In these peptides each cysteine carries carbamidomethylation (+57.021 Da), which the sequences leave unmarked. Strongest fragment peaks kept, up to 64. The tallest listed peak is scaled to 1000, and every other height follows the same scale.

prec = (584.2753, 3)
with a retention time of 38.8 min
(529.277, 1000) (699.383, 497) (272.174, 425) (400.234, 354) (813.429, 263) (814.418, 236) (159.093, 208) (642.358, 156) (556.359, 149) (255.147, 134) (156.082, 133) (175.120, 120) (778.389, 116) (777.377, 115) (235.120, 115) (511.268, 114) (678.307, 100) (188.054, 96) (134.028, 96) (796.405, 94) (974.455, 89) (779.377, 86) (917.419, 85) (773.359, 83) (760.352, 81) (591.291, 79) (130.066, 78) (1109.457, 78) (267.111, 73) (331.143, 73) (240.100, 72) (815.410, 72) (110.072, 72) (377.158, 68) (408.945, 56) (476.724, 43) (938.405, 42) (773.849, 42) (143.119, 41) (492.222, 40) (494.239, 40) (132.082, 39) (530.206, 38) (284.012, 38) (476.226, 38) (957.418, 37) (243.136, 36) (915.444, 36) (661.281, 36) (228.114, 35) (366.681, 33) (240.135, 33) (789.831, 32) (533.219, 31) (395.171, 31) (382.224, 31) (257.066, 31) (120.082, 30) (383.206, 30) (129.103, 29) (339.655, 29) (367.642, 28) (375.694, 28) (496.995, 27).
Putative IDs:
1. WPHEQVCN[Deamidated]GLEQPR | 0.99
Modifications: deamidation on N8 | Theoretical neutral mass: 1749.7893 Da | Precursor mass error: +8.4 ppm | Share of listed intensity explained: 69% | Bonds covered: 9 of 13 | Organism: Homo sapiens
Fragment annotation: 110.072 immonium H, 159.093 immonium W, 175.120 y_1, 235.120 int. PH, 243.136 int. LE, 255.147 y_2-NH3, 267.111 int. HE, 272.174 y_2, 331.143 b_5-NH3²⁺, 339.655 b_5²⁺, 377.158 int. HEQ-H2O, 382.224 y_3-H2O, 383.206 y_3-NH3, 395.171 int. HEQ, 400.234 y_3, 492.222 int. PHEQ, 494.239 int. HEQV, 511.268 y_4-H2O, 529.277 y_4, 591.291 int. PHEQV, 642.358 y_5, 661.281 b_5-NH3, 678.307 b_5, 699.383 y_6, 760.352 b_6-NH3, 777.377 b_6, 796.405 y_7-H2O, 814.418 y_7, 957.418 y_8-NH3, 974.455 y_8, 1109.457 b_9

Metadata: This one is from Homo sapiens. Proteolytic enzyme: trypsin. The data were collected using HCD fragmentation.